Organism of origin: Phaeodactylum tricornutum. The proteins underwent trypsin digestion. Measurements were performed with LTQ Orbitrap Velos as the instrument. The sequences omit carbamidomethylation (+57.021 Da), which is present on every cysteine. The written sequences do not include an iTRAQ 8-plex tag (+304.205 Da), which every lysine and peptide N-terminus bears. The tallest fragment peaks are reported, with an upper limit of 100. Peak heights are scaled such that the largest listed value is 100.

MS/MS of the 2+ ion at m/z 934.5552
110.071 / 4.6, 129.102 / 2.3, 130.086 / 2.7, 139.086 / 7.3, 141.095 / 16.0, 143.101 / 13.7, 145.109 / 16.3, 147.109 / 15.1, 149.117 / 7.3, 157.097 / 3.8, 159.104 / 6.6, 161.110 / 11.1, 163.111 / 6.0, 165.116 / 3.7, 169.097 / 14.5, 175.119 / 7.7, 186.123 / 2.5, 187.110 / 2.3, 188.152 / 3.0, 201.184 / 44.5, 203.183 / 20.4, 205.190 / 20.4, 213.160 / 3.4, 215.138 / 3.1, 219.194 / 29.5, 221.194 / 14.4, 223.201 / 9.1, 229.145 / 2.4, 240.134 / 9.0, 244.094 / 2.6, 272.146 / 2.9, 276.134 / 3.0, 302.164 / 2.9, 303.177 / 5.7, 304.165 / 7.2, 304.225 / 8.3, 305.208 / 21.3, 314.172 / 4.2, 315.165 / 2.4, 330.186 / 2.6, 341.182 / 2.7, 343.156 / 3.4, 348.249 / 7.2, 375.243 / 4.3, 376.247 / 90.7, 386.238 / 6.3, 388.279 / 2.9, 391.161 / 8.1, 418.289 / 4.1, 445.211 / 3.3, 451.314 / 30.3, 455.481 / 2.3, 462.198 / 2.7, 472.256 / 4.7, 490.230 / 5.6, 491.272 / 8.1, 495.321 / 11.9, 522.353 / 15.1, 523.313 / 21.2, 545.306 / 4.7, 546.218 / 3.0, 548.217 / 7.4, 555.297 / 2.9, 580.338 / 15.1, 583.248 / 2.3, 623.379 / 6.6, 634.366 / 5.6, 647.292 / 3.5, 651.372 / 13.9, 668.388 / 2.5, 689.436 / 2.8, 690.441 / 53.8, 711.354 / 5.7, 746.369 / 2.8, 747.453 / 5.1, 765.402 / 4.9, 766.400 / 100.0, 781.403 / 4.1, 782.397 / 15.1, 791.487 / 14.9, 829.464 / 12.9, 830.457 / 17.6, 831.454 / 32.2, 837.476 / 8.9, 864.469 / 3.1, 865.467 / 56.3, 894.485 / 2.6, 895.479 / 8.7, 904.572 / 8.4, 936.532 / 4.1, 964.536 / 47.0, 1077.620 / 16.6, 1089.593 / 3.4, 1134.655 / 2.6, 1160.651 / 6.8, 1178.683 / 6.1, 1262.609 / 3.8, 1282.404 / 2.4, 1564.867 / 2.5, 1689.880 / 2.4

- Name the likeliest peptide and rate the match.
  {"AFGADVVLTPAAK": "very high, 99%"}

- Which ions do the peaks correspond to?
  451.314 = y1 +K, 522.353 = y2 +A, 690.441 = y4 +PA, 791.487 = y5 +T, 904.572 = y6 +L, 376.247 = b1 +A, 523.313 = b2 +F, 580.338 = b3 +G, 651.372 = b4 +A, 766.400 = b5 +D, 865.467 = b6 +V, 964.536 = b7 +V, 1077.620 = b8 +L, 1160.651 = b9-H2O, 348.249 = a1, 495.321 = a2, 623.379 = a4, 837.476 = a6, 169.097 = int. PA, 213.160 = int. VL, 215.138 = int. LT, 240.134 = int. PAA, 276.134 = int. FGA, 314.172 = int. DVV, 341.182 = int. TPAA, 391.161 = int. FGAD

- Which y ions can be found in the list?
  y1, y2, y4, y5 and y6.

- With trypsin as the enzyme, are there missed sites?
  No site was missed.

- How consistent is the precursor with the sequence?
  theoretical_mz=934.5587; error=-3.8 ppm.

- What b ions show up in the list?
  b1, b2, b3, b4, b5, b6, b7 and b8.